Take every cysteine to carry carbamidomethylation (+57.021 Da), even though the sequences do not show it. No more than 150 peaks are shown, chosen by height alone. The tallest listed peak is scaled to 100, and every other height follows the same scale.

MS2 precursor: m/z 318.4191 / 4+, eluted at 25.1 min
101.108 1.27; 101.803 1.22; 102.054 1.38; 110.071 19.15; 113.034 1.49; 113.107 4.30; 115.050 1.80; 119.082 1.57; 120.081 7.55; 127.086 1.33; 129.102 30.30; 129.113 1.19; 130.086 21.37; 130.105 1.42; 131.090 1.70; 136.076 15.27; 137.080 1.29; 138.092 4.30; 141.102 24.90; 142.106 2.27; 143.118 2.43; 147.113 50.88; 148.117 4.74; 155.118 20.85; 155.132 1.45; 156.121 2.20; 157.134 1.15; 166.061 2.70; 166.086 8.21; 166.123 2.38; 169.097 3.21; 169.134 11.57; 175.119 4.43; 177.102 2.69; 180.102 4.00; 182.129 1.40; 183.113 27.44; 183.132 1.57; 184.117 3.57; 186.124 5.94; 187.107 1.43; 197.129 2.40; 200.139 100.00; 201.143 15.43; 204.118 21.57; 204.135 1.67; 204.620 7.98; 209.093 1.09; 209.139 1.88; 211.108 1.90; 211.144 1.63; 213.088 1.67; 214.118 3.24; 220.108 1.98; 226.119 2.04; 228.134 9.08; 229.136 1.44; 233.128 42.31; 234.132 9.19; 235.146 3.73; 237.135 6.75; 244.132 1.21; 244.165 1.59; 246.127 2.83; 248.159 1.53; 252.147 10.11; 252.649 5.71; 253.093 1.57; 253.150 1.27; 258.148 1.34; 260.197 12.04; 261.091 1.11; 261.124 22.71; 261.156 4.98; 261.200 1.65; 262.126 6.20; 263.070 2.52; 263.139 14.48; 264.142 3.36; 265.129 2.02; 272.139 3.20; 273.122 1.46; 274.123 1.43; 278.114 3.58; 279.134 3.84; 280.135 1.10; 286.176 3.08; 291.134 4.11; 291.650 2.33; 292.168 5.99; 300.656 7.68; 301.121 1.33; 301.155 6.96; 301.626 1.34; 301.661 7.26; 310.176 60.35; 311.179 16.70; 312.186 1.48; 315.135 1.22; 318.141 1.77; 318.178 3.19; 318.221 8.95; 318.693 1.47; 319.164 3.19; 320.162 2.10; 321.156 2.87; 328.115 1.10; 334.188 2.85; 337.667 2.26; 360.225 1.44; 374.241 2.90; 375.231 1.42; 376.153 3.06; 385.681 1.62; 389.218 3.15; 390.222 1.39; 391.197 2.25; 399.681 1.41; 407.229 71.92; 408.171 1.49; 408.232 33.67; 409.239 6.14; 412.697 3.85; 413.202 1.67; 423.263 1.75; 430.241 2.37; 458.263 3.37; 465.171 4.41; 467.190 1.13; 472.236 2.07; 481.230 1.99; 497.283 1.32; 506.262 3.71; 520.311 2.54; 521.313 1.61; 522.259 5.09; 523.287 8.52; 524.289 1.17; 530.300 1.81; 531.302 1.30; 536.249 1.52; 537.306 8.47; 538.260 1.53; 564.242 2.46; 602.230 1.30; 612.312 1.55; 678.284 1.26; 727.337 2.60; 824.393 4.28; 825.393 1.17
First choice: IPVHPN(+0.98)DHVNK
Certainty: 0.90
PTMs: deamidation on N6
Chemical formula: C56H87N17O17
Theoretical neutral mass: 1269.6466 Da
Error: +0.6 ppm
Intensity explained: 16%
Bonds covered: 9 of 10
From protein: Fumarate hydratase, mitochondrial (FH, P07954)
Residues: 173-183
Organism: Homo sapiens
Annotated peaks: 101.108 = immonium K, 110.071 = immonium H, 129.102 = y1-18, 130.086 = y1-17, 130.105 = y1-18 M+1, 131.090 = y1-17 M+1, 147.113 = y1, 148.117 = y1 M+1, 211.144 = b2, 244.132 = y2-17, 261.156 = y2, 321.156 = y8^3+, 360.225 = y3, 412.697 = y7^2+, 413.202 = y7^2+ M+1, 481.230 = y8^2+, 497.283 = y4, 612.312 = y5, 727.337 = y6, 824.393 = y7, 825.393 = y7 M+1

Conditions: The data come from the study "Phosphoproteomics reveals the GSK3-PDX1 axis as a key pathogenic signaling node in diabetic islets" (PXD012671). Species listed for the study: Homo sapiens and Mus musculus. Digestion protease: trypsin. These are HCD spectra acquired on Q Exactive.